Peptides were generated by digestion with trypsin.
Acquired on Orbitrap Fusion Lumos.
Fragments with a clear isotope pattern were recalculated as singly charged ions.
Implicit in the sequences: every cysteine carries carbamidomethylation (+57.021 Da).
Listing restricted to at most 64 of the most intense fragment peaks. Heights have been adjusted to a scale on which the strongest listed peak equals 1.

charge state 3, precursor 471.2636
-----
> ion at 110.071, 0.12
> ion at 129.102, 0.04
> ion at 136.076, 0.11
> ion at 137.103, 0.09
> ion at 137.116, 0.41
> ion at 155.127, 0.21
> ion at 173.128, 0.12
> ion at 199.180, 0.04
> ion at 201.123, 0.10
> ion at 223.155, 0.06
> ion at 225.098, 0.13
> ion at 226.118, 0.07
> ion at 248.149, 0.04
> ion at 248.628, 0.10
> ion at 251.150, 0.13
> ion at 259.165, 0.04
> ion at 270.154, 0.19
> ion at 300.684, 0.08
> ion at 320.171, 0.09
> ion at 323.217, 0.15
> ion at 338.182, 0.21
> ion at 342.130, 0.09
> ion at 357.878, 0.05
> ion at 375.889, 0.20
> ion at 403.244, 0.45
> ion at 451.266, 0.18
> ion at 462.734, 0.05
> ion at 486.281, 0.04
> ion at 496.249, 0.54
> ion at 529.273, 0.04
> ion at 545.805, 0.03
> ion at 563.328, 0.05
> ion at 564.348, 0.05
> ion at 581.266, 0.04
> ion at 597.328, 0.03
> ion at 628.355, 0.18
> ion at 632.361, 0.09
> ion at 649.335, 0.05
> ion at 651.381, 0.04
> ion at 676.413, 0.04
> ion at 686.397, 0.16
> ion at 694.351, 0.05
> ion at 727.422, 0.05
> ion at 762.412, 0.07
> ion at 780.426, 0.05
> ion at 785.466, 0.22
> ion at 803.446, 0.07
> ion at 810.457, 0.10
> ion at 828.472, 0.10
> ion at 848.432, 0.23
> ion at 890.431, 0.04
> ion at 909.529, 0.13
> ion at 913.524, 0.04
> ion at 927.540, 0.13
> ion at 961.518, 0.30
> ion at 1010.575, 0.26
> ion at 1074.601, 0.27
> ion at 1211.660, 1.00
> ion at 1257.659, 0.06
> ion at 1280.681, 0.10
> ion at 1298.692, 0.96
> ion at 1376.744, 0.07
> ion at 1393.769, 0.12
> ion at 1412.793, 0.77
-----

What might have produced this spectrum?
LSHLLSEK(+8)PEDK(+8) 99%

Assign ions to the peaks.
- y1, 155.127
- y2, 270.154
- y4, 496.249
- y4++, 248.628
- y5, 632.361
- y7, 848.432
- y8, 961.518
- y9, 1074.601
- y10, 1211.660
- y11, 1298.692
- b2, 201.123
- b3, 338.182
- b4, 451.266
- b5, 564.348
- b6, 651.381
- b7, 780.426
- b11, 1257.659
- y1-H2O, 137.116
- y10-H2O++, 597.328
- y11-H2O, 1280.681
- b3-H2O, 320.171
- b7-H2O, 762.412
- a2, 173.128
- int HL-CO, 223.155
- int SH, 225.098
- int HL, 251.150
- int PED, 342.130
- imm H, 110.071

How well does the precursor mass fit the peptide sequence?
The deviation from the calculated m/z of 471.2636 is 0.0 ppm.